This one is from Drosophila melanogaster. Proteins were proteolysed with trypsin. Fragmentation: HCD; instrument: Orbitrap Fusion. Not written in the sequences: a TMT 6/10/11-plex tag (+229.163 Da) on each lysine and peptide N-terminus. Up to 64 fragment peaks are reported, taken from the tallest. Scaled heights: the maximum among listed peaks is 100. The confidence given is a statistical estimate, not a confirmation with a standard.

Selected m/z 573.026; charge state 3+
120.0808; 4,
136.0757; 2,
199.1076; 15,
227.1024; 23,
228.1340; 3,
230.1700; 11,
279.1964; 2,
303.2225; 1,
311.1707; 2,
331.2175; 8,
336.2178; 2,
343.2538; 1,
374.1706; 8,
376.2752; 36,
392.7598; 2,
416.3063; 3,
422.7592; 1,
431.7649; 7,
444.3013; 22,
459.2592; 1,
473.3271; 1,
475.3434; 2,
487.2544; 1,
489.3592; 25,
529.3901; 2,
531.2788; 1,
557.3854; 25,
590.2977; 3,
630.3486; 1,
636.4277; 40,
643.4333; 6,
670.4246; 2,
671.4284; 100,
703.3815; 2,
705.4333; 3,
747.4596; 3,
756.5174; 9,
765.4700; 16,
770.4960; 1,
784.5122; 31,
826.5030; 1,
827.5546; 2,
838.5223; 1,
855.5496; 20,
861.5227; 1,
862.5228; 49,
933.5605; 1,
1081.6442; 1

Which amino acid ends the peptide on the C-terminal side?
Lysine, written K.

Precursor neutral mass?
That works out to 1716.056 Da: (m/z − 1.00728) × 3.

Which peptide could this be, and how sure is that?
TILNLAPEFLK
Reliability: 99%

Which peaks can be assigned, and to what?
b4+ 671.4284
y5+ 862.5228
y3+ 636.4277
y1+ 376.2752
b5+ 784.5122
y2+ 489.3592
b3+ 557.3854
internal PE 227.1024
b2+ 444.3013
b6+ 855.5496
y4+ 765.4700
internal PE-CO 199.1076
whole tag 230.1700
a5+ 756.5174
internal PEF 374.1706
b1+ 331.2175
y5++ 431.7649
a4+ 643.4333
imm F 120.0808
a2+ 416.3063
y4-H2O+ 747.4596
internal LN 228.1340
a6+ 827.5546
a3+ 529.3901
b6-NH3+ 838.5223
y5-H2O++ 422.7592
b8+ 1081.6442
y6+ 933.5605
internal PEFL 487.2544
a1+ 303.2225

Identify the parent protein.
RE13191p (CG13730, Q8SY16), residues 78 to 88 (other genes whose proteins hold it: 1).

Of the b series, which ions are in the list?
b1, b2, b3, b4, b5, b6 and b8.

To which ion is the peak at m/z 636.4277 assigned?
The identity of the m/z 636.4277 peak is y3+: the last 3 residues (FLK), charge 1+.